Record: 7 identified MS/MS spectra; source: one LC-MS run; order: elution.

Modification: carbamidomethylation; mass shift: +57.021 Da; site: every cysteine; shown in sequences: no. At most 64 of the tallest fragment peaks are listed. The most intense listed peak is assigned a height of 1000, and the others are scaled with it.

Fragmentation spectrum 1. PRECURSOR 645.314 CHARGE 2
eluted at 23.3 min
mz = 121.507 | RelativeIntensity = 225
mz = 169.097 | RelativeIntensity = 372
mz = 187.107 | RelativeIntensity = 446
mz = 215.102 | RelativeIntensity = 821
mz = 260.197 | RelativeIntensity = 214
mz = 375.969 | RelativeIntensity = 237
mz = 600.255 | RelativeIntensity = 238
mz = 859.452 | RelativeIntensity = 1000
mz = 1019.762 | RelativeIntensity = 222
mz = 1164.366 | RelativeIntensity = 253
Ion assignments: {"260.197": "y2", "859.452": "y8", "215.102": "b2", "187.107": "a2", "169.097": "PA internal"}
Likeliest peptide: VDTDPATTNDLK [90%]
Modified residues: none
Taxon: Aspergillus fumigatus
Stretches of unproven order: V1-D2, T3-D4, P5-D10, L11-K12

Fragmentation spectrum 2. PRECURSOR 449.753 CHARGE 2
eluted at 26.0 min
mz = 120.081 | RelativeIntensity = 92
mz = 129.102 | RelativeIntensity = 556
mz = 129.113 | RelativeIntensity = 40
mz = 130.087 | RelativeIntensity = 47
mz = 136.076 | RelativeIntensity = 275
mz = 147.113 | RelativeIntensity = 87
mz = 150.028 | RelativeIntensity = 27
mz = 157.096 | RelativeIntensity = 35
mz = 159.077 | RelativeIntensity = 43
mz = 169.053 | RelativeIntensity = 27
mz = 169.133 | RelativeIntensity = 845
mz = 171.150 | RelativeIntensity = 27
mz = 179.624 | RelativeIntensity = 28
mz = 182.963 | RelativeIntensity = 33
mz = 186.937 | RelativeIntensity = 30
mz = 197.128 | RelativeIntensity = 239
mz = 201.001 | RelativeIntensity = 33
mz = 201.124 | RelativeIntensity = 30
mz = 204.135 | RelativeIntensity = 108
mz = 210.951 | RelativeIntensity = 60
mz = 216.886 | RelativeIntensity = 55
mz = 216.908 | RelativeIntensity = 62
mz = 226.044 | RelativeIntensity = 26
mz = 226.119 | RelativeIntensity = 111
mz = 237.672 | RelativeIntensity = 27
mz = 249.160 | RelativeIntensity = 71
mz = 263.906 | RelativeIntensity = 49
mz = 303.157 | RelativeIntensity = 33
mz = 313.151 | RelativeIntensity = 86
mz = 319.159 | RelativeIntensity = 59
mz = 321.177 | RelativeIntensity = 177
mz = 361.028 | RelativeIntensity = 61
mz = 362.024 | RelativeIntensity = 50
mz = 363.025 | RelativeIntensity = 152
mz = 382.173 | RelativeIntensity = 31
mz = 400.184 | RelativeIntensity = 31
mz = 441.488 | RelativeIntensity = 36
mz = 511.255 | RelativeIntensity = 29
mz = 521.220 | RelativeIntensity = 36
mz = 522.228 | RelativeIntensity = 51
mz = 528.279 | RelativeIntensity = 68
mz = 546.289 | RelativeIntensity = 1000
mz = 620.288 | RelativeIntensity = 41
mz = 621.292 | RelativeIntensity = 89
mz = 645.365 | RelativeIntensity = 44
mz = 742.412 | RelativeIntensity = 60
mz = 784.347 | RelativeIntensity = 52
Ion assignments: {"147.113": "y1", "321.177": "y3", "546.289": "y5", "742.412": "y7", "157.096": "b2", "130.087": "y1-NH3", "528.279": "y5-H2O", "129.102": "a2", "313.151": "PQS internal", "400.184": "PQSS internal"}
Likeliest peptide: GVPVPQSSK [95%]
Modified residues: none
Taxon: Aspergillus fumigatus
Stretches of unproven order: G1-V2, P3-V4, P5-Q6

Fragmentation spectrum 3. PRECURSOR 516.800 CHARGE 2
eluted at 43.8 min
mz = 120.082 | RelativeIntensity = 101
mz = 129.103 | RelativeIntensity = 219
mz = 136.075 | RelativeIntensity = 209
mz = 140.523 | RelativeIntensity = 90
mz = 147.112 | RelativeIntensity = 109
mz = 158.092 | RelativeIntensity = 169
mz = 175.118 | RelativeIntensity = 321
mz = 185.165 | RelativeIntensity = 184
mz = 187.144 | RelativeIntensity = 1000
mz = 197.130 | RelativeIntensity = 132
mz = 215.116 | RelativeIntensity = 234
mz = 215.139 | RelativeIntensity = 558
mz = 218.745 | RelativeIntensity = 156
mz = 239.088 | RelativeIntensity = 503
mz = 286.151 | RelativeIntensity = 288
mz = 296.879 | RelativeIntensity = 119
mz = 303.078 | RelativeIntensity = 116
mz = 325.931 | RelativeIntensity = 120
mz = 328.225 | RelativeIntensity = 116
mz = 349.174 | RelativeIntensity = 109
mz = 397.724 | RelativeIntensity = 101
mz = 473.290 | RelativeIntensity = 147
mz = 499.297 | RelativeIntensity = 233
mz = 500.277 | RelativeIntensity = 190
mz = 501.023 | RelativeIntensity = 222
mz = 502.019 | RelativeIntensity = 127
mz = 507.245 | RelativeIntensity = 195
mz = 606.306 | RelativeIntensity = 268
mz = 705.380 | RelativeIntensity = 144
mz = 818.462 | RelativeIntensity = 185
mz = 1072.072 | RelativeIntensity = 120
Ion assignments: {"147.112": "y1", "349.174": "y3", "507.245": "y5", "606.306": "y6", "705.380": "y7", "818.462": "y8", "215.139": "b2", "328.225": "b3", "129.103": "y1-H2O", "197.130": "b2-H2O", "187.144": "a2"}
Likeliest peptide: TLLVVASSDK [99%]
Modified residues: none
Taxon: Aspergillus fumigatus
Stretches of unproven order: T1-L2, A6-S7, S8-D9

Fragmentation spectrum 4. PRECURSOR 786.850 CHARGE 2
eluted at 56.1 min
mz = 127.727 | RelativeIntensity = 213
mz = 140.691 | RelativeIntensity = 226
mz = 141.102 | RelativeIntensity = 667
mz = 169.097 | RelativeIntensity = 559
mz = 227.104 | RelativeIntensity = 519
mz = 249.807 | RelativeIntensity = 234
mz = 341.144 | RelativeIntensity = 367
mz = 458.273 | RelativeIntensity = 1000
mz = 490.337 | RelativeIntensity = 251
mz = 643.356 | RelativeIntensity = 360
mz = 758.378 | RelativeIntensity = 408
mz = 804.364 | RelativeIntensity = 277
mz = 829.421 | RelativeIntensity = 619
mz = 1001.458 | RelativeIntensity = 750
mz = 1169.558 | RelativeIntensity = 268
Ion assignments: {"458.273": "y4", "643.356": "y6", "758.378": "y7", "829.421": "y8", "1001.458": "y10", "1169.558": "y12", "141.102": "PA-CO internal", "169.097": "PA internal", "227.104": "EP internal", "341.144": "PAGD internal"}
Likeliest peptide: [Gln->pyro-Glu]-QYEPAGDADNAPVSR [90%]
Modified residues: cyclisation to pyroglutamate on the N-terminus
Taxon: Aspergillus fumigatus
Stretches of unproven order: Q1-E3, P4-A5, G6-D7, N10-A11, P12-R15

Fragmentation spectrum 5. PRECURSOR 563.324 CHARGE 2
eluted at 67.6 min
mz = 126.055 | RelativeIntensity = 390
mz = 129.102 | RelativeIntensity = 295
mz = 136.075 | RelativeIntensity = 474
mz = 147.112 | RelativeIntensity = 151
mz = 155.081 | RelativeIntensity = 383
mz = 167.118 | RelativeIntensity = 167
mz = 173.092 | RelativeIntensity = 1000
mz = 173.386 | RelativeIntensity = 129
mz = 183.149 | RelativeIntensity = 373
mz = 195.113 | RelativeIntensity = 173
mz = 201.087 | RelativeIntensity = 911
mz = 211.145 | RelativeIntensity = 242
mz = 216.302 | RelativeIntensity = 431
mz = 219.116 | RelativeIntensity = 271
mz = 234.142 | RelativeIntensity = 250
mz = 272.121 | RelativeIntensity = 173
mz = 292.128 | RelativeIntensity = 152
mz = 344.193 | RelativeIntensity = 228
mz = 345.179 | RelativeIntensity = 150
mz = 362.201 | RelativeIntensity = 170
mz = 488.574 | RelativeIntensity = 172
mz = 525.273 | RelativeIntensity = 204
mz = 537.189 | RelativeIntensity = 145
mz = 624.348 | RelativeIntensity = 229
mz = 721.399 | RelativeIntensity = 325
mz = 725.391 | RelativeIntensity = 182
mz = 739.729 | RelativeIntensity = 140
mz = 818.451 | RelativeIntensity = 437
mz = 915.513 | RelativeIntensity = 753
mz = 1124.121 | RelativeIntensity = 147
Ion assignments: {"624.348": "y6", "721.399": "y7", "818.451": "y8", "915.513": "y9", "211.145": "b2", "183.149": "a2"}
Likeliest peptide: LPPPPPPSAPR [90%]
Modified residues: none
Taxon: Aspergillus fumigatus
Stretches of unproven order: L1-P2, P6-R11

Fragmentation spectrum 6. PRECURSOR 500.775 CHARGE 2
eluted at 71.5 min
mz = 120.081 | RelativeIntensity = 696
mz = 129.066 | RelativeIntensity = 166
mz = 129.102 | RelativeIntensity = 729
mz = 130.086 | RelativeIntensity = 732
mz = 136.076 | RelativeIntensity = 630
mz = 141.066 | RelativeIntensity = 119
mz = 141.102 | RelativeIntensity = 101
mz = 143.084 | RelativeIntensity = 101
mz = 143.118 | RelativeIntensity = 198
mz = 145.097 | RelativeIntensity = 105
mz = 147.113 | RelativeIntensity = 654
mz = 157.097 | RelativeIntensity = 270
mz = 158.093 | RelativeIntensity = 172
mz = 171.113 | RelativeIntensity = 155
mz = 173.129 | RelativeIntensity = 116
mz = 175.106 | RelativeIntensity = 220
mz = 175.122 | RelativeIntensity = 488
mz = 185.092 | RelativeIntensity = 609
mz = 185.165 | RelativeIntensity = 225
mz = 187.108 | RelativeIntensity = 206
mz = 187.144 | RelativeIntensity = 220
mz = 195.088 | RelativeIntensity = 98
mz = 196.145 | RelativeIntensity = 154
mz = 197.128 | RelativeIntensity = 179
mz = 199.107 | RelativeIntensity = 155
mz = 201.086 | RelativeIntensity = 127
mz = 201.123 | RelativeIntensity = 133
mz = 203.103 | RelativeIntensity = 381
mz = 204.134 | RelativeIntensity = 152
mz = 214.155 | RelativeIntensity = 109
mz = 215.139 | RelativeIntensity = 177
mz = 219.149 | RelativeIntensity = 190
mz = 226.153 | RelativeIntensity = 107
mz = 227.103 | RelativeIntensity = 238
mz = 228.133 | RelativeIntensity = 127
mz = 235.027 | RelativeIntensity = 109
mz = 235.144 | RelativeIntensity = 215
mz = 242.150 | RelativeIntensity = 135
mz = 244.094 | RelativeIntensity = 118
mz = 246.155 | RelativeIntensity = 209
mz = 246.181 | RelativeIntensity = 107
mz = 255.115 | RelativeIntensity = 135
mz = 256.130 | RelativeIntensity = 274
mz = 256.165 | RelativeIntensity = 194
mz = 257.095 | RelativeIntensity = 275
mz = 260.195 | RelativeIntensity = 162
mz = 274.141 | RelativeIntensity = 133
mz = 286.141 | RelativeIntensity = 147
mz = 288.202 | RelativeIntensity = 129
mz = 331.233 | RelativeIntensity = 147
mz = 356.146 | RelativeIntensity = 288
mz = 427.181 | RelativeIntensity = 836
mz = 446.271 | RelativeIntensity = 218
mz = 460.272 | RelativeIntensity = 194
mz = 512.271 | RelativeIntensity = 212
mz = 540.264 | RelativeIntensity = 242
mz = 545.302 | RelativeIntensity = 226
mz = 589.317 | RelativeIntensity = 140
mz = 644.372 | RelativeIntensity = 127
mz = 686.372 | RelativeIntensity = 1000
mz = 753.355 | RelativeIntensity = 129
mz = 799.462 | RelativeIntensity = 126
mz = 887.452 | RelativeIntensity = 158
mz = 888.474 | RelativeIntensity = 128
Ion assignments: {"175.122": "y1", "246.155": "y2", "545.302": "y5", "644.372": "y6", "887.452": "y9", "171.113": "b2", "286.141": "b3", "158.093": "y1-NH3", "143.118": "a2"}
Likeliest peptide: IGDAVAEVAR [90%]
Modified residues: none
Taxon: Aspergillus fumigatus
Stretches of unproven order: A6-V8

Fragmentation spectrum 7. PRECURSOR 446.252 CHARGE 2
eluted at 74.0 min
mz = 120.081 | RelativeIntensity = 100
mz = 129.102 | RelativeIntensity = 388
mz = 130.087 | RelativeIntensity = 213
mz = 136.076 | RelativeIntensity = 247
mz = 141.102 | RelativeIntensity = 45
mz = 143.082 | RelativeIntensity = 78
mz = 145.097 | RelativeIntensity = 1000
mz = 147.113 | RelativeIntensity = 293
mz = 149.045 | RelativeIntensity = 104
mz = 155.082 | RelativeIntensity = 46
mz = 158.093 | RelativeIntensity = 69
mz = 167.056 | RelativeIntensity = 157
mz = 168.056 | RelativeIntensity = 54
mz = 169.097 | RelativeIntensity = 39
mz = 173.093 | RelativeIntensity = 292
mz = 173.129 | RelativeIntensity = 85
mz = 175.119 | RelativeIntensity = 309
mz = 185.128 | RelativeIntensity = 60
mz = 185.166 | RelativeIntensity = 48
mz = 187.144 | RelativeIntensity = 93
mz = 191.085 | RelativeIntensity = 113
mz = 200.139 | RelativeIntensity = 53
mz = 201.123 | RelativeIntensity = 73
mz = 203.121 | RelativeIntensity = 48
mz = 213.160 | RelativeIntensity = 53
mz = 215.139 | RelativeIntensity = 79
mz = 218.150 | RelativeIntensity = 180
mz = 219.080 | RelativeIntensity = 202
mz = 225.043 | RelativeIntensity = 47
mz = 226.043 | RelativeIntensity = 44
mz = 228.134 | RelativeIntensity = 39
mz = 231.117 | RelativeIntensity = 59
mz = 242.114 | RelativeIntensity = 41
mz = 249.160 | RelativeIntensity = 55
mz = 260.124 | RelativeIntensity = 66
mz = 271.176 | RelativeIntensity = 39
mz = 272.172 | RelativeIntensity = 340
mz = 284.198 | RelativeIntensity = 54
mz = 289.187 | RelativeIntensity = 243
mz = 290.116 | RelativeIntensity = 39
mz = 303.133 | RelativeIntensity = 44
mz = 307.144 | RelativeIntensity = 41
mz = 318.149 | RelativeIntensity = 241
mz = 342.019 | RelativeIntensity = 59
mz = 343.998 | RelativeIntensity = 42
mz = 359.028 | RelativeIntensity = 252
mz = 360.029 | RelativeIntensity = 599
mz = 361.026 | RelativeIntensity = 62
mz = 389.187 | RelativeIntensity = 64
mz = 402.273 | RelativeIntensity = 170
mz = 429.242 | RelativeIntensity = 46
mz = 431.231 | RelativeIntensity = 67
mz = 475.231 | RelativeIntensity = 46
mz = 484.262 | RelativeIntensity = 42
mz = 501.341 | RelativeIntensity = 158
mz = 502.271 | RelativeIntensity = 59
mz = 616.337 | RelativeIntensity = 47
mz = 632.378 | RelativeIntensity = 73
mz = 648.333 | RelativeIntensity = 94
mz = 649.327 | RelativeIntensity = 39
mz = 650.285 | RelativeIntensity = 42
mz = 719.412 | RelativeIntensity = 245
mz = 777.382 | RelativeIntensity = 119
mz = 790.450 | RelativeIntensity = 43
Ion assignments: {"147.113": "y1", "218.150": "y2", "289.187": "y3", "402.273": "y4", "501.341": "y5", "632.378": "y6", "719.412": "y7", "790.450": "y8", "173.093": "b2", "260.124": "b3", "129.102": "y1-H2O", "130.087": "y1-NH3", "200.139": "y2-H2O", "201.123": "y2-NH3", "271.176": "y3-H2O", "155.082": "b2-H2O", "242.114": "b3-H2O", "145.097": "a2", "284.198": "VLA internal", "290.116": "ASM internal", "318.149": "SMV internal", "389.187": "ASMV internal", "431.231": "SMVL internal"}
Likeliest peptide: TASMVLAAK [99%]
Modified residues: none
Taxon: Aspergillus fumigatus
Stretches of unproven order: none

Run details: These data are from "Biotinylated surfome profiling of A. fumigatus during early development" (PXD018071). This sample is of Aspergillus fumigatus CEA10 origin. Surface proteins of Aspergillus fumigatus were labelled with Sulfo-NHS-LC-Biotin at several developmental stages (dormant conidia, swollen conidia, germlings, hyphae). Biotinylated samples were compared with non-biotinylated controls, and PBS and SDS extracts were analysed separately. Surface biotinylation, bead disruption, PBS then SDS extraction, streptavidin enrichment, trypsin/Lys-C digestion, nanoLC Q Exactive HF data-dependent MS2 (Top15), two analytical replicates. Recorded for this sample: strain: CEA10; extract: SDS buffer extract. The protease used was trypsin. Mass spectrometer: Q Exactive HF.